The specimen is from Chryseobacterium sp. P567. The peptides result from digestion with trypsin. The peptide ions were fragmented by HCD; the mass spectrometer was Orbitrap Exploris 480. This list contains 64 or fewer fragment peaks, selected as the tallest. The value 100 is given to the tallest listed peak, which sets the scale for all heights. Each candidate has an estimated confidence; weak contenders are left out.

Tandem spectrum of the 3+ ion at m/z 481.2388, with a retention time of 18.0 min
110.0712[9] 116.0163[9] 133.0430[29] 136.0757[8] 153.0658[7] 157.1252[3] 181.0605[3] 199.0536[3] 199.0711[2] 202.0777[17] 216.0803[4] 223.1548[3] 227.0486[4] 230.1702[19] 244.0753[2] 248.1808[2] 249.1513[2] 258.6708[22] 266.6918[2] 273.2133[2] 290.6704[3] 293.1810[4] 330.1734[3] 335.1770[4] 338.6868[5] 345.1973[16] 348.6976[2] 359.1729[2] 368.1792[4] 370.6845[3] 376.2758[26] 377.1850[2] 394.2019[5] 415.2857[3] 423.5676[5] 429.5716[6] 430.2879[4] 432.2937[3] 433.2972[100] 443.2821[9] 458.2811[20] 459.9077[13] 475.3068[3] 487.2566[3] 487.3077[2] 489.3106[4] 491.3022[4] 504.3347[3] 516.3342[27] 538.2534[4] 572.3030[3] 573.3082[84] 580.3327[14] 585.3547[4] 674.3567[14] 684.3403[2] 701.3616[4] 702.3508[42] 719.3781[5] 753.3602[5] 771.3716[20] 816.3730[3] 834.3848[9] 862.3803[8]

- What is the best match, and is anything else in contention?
  (tmt)-DLDEC(cam)M(ox)GK(tmt) (almost certain)

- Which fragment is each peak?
  y1 376.2758
y2 433.2972
y3 580.3327
y3(2+) 290.6704
y4(2+) 370.6845
b1 345.1973
b2 458.2811
b3 573.3082
b4 702.3508
b5 862.3803
y2-18 415.2857
y3-64 516.3342
y3-64(2+) 258.6708
y4-64(2+) 338.6868
b4-18 684.3403
a2 430.2879
a4 674.3567
a5 834.3848
precursor-64(3+) 459.9077
Imm-C(cam) 133.0430
cleaved tag 230.1702

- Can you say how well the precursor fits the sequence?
  Theoretical m/z 481.2404; mass error -3.4 ppm.

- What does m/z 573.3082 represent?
  The ion at m/z 573.3082 is b3, corresponding to the first 3 residues (DLD), charge 1+.